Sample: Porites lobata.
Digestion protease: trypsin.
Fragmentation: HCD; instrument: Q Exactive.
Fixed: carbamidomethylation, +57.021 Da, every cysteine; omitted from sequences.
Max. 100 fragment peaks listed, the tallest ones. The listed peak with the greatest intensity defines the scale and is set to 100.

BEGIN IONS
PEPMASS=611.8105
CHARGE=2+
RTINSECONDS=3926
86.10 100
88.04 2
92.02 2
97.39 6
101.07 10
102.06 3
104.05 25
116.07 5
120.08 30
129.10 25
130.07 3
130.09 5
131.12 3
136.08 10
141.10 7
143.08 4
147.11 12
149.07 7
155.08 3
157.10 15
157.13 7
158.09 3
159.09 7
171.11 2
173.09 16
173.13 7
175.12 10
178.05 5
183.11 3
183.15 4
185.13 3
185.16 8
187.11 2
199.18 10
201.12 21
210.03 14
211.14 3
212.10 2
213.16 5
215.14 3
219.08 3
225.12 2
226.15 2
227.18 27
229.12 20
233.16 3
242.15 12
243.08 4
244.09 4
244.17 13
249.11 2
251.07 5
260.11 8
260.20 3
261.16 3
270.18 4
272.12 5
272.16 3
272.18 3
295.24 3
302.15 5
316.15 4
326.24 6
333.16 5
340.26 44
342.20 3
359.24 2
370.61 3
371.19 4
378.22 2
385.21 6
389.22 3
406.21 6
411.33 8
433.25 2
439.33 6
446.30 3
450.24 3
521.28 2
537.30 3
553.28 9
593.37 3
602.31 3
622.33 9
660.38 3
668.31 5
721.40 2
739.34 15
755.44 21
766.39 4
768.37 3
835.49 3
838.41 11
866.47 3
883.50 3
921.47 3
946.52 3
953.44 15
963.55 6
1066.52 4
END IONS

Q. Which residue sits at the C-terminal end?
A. Lysine, K.

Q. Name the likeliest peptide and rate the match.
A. GVIDVADFCVK - 99%

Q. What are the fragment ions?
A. immonium L/I = 86.10 | immonium D = 88.04 | immonium F = 120.08 | a2 = 129.10 | y1-NH3 = 130.09 | y1 = 147.11 | b2 = 157.10 | b3 = 270.18 | b4 = 385.21 | y3 = 406.21 | b6-H2O = 537.30 | y4 = 553.28 | y5 = 668.31 | y6 = 739.34 | y7 = 838.41 | y8 = 953.44 | y9 = 1066.52

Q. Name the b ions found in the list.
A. b2, b3 and b4.